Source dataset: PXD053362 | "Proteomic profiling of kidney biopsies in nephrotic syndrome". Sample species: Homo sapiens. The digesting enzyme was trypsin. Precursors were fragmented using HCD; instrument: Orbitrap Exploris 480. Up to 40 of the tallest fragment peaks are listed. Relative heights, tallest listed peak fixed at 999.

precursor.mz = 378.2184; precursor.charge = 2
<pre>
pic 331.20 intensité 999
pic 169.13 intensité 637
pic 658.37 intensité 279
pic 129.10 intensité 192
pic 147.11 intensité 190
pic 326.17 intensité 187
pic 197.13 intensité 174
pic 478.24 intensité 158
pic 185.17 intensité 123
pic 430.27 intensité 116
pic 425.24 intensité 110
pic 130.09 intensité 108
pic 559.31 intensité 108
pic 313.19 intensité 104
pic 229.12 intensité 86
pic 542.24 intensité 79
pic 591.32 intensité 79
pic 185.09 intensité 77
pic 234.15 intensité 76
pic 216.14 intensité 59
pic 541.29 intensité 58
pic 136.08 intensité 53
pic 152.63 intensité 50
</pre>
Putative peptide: PVEVPSK [99%]
Chemical formula: C34H58N8O11; Calculated mass: 754.4225 Da; Error: -0.3 ppm; Explained intensity: 87%; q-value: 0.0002; From protein: Involucrin (IVL, P07476); Measured neutral mass: 754.422 Da; Peptide ends: one end was not made by the enzyme
Annotated peaks:
<pre>
pic 331.20 intensité 999 "y3"
pic 169.13 intensité 637 "a2"
pic 658.37 intensité 279 "y6"
pic 129.10 intensité 192 "y1-H2O"
pic 147.11 intensité 190 "y1"
pic 326.17 intensité 187 "b3"
pic 197.13 intensité 174 "b2"
pic 478.24 intensité 158 "unknown"
pic 185.17 intensité 123 "unknown"
pic 430.27 intensité 116 "y4"
pic 425.24 intensité 110 "b4"
pic 130.09 intensité 108 "y1-NH3"
pic 559.31 intensité 108 "y5"
pic 313.19 intensité 104 "y3-H2O"
pic 229.12 intensité 86 "internal VE"
pic 542.24 intensité 79 "unknown"
pic 591.32 intensité 79 "unknown"
pic 185.09 intensité 77 "internal PS"
pic 234.15 intensité 76 "y2"
pic 216.14 intensité 59 "y2-H2O"
pic 541.29 intensité 58 "y5-H2O"
pic 136.08 intensité 53 "unknown"
pic 152.63 intensité 50 "unknown"
</pre>